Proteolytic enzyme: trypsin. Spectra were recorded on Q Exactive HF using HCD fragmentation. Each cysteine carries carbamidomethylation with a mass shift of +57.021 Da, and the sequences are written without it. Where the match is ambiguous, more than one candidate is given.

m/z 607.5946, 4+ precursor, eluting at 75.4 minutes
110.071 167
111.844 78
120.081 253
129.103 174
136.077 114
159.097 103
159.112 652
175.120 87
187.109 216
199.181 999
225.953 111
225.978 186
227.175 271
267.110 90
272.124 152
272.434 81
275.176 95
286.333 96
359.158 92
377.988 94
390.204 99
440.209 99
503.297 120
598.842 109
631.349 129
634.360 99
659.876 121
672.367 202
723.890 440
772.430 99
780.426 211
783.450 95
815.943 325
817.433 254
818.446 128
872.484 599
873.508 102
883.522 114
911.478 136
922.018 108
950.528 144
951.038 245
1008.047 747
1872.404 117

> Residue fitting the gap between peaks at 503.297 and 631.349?
For a gap of 128.052, the match is glutamine (Q), with residue mass 128.059.

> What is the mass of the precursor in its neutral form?
Neutral mass: 2426.349 Da; formula: (m/z − 1.00728) × 4.

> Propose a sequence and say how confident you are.
LLSVDGVLAIHELHIWQLAGSR
Assignment confidence: 99%

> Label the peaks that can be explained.
- imm(H), 110.071
- internal SV-CO, 159.112
- y1, 175.120
- internal SV, 187.109
- a2, 199.181
- b2, 227.175
- internal HE, 267.110
- internal VDG, 272.124
- internal SVDG, 359.158
- y4, 390.204
- y5, 503.297
- y6, 631.349
- y18³⁺, 672.367
- y12²⁺, 723.890
- y13²⁺, 780.426
- y14²⁺, 815.943
- y7, 817.433
- y15²⁺, 872.484
- y16²⁺, 922.018
- y17²⁺, 950.528
- y17²⁺ iso1, 951.038
- y18²⁺, 1008.047

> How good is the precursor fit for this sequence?
Theoretical m/z 607.5931; mass error +2.4 ppm.

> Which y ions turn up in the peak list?
y1, y4, y5, y6, y7, y12, y13, y14, y15, y16, y17 and y18.

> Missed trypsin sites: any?
None.

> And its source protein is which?
Zinc transporter 1 (F2P81_024299, A0A6A4RTN5), residues 330 to 351; number of other genes with the same peptide: 1.